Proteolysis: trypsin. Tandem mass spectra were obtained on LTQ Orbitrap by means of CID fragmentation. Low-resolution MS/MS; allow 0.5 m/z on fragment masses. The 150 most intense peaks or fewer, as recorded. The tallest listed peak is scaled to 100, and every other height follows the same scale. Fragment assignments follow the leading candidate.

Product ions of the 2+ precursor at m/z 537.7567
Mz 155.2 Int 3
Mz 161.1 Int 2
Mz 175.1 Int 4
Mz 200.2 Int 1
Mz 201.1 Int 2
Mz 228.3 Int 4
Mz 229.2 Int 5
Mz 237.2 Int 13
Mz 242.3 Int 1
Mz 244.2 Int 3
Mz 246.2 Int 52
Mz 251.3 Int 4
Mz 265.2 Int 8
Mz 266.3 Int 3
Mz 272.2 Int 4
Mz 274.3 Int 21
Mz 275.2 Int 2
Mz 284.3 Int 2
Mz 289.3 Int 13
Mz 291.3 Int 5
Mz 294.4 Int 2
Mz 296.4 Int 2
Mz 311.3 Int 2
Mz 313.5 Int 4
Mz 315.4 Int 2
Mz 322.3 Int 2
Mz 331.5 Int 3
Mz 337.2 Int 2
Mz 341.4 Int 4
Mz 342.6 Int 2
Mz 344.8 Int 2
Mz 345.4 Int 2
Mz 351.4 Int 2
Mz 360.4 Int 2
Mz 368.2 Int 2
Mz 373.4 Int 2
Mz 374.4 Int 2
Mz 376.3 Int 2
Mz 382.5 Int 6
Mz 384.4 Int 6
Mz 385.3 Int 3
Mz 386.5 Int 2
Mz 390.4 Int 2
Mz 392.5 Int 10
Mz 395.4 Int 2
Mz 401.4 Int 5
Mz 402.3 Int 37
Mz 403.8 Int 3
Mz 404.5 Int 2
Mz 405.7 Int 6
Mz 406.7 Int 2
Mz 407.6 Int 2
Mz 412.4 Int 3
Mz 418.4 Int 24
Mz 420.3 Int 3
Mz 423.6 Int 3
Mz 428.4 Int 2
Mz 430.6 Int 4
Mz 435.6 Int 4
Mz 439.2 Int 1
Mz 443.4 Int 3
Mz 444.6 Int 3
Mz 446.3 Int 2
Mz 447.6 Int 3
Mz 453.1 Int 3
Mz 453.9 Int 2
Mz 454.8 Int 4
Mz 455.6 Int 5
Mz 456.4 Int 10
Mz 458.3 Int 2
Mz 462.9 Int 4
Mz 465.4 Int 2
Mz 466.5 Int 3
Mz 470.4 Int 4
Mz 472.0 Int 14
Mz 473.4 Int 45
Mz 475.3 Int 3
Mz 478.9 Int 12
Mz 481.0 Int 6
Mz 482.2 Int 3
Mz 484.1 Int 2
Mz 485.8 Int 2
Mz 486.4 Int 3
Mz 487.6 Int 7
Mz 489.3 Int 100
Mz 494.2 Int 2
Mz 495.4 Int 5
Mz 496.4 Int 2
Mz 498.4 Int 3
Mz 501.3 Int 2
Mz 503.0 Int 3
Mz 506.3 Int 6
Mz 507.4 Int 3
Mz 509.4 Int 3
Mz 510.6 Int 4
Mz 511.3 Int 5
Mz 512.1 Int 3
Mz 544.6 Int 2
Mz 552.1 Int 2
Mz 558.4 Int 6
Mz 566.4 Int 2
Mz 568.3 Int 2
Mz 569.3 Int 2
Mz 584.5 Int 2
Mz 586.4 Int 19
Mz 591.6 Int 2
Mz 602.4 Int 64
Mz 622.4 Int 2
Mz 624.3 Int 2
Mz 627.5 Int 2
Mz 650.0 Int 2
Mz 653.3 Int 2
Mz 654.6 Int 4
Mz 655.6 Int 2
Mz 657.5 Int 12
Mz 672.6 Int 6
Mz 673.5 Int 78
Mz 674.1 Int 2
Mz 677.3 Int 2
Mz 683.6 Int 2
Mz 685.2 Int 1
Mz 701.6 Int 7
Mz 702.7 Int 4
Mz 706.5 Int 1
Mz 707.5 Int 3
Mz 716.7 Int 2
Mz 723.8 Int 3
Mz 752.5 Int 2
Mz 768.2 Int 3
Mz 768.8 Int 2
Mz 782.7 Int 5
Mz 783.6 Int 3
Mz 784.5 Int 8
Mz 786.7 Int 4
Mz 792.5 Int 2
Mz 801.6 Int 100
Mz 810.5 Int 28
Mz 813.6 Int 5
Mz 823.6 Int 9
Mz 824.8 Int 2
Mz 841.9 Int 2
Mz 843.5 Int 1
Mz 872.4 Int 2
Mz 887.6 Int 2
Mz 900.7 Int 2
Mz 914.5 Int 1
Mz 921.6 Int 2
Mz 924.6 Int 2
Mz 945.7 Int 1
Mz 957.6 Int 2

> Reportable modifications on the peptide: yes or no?
Yes, it carries carbamidomethylation on C1.

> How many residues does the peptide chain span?
It contains 9 residues.

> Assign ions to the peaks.
489.3 -> y4, 801.6 -> y7, 673.5 -> y6, 602.4 -> y5, 246.2 -> a2, 473.4 -> b4, 402.3 -> b3, 418.4 -> y3, 274.3 -> b2, 586.4 -> b5, 289.3 -> y2, 657.5 -> b6, 392.5 -> y7-18(2+), 456.4 -> b4-17, 784.5 -> y7-17, 384.4 -> b3-18, 272.2 -> y2-17

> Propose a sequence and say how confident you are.
C(+57.02)IQAIAENR
Confidence: 99%

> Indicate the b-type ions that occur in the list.
b2, b3, b4, b5 and b6.

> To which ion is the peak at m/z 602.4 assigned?
m/z 602.4: y5, the last 5 residues (IAENR), charge 1+.